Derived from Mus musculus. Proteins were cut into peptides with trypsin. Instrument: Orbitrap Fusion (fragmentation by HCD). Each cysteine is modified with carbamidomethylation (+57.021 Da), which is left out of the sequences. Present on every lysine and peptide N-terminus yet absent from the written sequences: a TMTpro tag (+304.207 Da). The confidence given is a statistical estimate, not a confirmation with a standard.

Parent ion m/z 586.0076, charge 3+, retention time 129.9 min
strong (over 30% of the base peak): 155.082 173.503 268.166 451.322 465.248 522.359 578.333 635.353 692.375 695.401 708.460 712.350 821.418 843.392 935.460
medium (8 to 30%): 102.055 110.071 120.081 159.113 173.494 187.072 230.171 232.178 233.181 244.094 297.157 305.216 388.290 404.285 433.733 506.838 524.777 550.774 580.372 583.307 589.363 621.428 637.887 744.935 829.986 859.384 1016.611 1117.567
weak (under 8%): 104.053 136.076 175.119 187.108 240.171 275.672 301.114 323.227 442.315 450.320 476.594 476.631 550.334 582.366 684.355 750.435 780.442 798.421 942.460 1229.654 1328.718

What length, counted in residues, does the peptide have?
11 residues.

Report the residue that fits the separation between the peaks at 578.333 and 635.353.
It works out to 57.020, which fits glycine (G) (residue mass 57.021).

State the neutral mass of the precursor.
Applying (m/z − 1.00728) × 3 yields 1755.001 Da.

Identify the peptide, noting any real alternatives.
CIGGENLSVAK
Confidence: 0.90

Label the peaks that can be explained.
102.06 imm E; 159.11 internal-SV-CO; 187.07 internal-GE; 187.11 internal-SV; 244.09 internal-EN; 301.11 internal-GEN; 305.22 cleaved tag; 451.32 y1; 465.25 b1; 522.36 y2; 550.33 a2; 578.33 b2; 621.43 y3; 635.35 b3; 692.38 b4; 708.46 y4; 821.42 b5; 935.46 b6; 1117.57 b8-H2O